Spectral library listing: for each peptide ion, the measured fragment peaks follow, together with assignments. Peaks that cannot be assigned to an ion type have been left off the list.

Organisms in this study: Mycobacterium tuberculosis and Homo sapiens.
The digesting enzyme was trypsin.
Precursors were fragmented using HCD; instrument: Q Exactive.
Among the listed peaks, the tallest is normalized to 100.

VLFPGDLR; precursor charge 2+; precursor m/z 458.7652
  112.087[2] [imm(R-NH3)]
  120.081[54] [imm(F)]
  155.081[2] [internal PG]
  158.092[6] [y1-NH3+]
  173.055[5] [internal GD]
  175.118[21] [y1+]
  185.164[64] [a2+]
  201.123[5] [internal DL-CO]
  213.159[34] [b2+]
  229.118[2] [internal DL]
  270.107[16] [internal PGD]
  271.175[6] [y2-NH3+]
  279.155[28] [y5++]
  288.202[100] [y2+]
  383.192[4] [internal PGDL]
  403.229[3] [y3+]
  417.175[2] [internal FPGD]
  540.276[7] [y5-NH3+]
  557.302[53] [y5+]
  686.360[2] [y6-H2O+]
  687.346[3] [y6-NH3+]
  704.370[25] [y6+]
  817.454[5] [y7+]
P(correct): 0.99

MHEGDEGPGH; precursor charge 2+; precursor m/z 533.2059
  104.053[8] [imm(M)]
  110.071[100] [imm(H)]
  138.066[4] [y1-H2O+]
  155.081[4] [internal GP]
  156.077[72] [y1+]
  213.098[13] [y2+]
  239.114[6] [internal HE-CO]
  241.111[15] [a2+]
  249.098[4] [internal HE-H2O]
  267.109[11] [internal HE]
  269.106[70] [b2+]
  310.151[27] [y3+]
  367.172[22] [y4+]
  398.148[12] [b3+]
  439.158[7] [internal HEGD]
  458.679[3] [y9-H2O++]
  467.685[19] [y9++]
  478.204[11] [y5-H2O+]
  496.214[8] [y5+]
  570.196[3] [b5+]
  611.241[3] [y6+]
  650.247[3] [y7-H2O+]
  668.263[15] [y7+]
  756.262[3] [b7+]
  779.295[18] [y8-H2O+]
  797.305[17] [y8+]
P(correct): 0.99